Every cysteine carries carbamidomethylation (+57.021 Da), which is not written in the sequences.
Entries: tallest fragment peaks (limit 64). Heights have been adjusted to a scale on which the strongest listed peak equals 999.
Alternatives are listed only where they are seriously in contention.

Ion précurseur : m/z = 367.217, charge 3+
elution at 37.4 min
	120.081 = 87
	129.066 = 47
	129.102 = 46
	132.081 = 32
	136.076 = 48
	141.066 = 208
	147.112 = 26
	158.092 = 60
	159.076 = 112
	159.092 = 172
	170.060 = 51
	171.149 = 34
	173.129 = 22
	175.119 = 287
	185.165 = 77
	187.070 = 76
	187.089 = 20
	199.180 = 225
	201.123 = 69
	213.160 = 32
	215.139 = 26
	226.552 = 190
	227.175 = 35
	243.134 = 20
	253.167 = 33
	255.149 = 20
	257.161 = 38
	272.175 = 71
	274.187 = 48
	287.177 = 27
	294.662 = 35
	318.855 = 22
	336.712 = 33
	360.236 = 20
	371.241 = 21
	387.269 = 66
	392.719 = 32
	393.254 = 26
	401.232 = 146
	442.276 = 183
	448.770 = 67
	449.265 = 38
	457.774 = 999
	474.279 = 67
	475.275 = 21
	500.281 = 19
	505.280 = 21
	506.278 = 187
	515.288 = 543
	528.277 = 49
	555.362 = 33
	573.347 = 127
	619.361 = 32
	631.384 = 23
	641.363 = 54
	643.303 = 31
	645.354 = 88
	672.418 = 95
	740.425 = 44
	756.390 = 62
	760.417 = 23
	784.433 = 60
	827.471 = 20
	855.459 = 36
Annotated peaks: 129.07 [b2+]; 158.09 [y1-NH3+]; 159.09 [W immonium]; 175.12 [y1+]; 287.18 [y5++]; 336.71 [y6++]; 360.24 [y3+]; 393.25 [y7++]; 474.28 [y4+]; 573.35 [y5+]; 672.42 [y6+]
Peptide: GAWIVVNGKR (confidence 0.99)
PTMs: none; Cleavages seen: 7 of 9; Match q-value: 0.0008; Organism: Fervidobacterium changbaicum; Precursor neutral mass: 1098.629 Da; Cleavage: one end was not made by the enzyme; Stretches of unproven order: G1-A2, G8-K9

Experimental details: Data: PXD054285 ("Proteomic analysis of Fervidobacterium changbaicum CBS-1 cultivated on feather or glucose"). The sample analysed here came from Fervidobacterium changbaicum. Sample conditions: strain: CBS-1; genome: CP026721. The enzyme used for digestion was trypsin. The instrument in this experiment was Orbitrap Exploris 480.